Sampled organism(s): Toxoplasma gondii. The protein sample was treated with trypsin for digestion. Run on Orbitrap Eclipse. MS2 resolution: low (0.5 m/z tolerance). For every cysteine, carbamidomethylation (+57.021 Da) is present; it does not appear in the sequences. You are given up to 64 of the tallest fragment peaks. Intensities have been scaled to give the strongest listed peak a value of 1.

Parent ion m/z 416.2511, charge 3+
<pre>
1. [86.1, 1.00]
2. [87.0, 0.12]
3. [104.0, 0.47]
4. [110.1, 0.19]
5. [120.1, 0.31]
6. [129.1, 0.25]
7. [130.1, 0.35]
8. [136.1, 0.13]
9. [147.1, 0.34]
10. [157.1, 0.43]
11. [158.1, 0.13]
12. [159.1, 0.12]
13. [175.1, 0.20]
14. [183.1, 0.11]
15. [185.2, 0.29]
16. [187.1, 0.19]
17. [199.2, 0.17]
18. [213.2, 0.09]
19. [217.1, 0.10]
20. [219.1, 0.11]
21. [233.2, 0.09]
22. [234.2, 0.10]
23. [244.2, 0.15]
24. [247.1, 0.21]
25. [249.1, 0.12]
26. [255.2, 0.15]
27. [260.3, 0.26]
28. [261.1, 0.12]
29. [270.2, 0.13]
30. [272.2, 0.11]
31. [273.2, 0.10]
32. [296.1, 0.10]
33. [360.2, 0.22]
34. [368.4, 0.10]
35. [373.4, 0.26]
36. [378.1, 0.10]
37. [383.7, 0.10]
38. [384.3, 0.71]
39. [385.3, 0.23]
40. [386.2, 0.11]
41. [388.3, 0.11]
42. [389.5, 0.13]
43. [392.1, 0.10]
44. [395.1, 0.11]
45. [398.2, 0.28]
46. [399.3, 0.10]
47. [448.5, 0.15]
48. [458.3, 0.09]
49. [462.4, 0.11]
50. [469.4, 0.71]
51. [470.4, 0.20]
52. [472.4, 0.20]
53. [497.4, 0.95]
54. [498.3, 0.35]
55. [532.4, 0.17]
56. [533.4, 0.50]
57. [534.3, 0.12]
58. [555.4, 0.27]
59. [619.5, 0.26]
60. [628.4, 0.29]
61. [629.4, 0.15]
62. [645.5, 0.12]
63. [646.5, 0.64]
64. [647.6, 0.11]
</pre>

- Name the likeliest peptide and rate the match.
  * RLNLMM[Oxidation]VIIK | 98%

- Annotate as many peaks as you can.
  86.1 imm. L/I, 104.0 imm. M, 147.1 y1, 260.3 y2, 270.2 b2, 373.4 y3, 384.3 b3, 385.3 b3 iso1, 388.3 b6 2+, 472.4 y4, 497.4 b4, 498.3 b4 iso1, 619.5 y5, 628.4 b5, 629.4 b5 iso1

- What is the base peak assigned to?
  mz=86.1; ion=imm. L/I; description=the immonium ion of leucine or isoleucine